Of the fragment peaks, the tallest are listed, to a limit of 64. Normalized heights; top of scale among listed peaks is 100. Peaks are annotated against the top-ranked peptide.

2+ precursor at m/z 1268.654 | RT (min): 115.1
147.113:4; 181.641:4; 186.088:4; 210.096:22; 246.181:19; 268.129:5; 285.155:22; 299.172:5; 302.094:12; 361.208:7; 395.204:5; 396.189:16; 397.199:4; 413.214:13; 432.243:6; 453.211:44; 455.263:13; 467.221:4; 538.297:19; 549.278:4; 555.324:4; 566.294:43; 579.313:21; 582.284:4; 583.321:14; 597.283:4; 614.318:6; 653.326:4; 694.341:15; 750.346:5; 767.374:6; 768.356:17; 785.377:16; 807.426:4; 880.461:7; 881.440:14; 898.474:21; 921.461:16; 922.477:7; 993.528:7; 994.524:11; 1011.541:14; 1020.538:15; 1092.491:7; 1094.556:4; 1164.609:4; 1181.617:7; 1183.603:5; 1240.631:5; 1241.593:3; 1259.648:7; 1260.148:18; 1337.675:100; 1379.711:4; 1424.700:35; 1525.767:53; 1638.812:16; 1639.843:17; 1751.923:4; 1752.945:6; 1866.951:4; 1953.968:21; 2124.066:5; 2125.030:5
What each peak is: 147.11 = y1 | 246.18 = y2 | 361.21 = y3 | 432.24 = y4 | 579.31 = y5 | 694.34 = y6 | 807.43 = y7 | 921.46 = y8 | 1020.54 = y9 | 1183.60 = y10 | 1240.63 = y11 | 1337.68 = y12 | 1424.70 = y13 | 1525.77 = y14 | 1638.81 = y15 | 1751.92 = y16 | 1866.95 = y17 | 1953.97 = y18 | 2124.07 = y20 | 186.09 = b2 | 285.16 = b3 | 413.21 = b4 | 583.32 = b6 | 785.38 = b8 | 898.47 = b9 | 1011.54 = b10 | 268.13 = b3-17 | 395.20 = b4-18 | 396.19 = b4-17 | 453.21 = b5-17 | 566.29 = b6-17 | 653.33 = b7-17 | 767.37 = b8-18 | 768.36 = b8-17 | 880.46 = b9-18 | 881.44 = b9-17 | 993.53 = b10-18 | 994.52 = b10-17 | 1181.62 = b12-18 | 555.32 = a6 | 1259.65 = precursor-18^2+ | 1260.15 = precursor-17^2+ | 299.17 = QGI internal
Best match: QGVQGISDLITSPGYVNLDFADVK
Estimated probability: 0.99
Modifications: none
Elemental formula: C113H178N28O38
Calculated monoisotopic mass: 2535.2857 Da
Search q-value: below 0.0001
Measured neutral mass: 2535.293 Da
Stretches of unproven order: Q1-G2, G5-I6

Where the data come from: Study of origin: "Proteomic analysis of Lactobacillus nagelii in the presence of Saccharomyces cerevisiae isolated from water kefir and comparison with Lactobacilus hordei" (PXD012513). Recorded for this sample: organism: Liquorilactobacillus hordei; strain: TMW 1.1822; material: whole culture cells; treatment: none (single culture); time: 10 hour; medium: water kefir medium. Proteins were digested with trypsin. The instrument in this experiment was Q Exactive HF; ions were fragmented by HCD.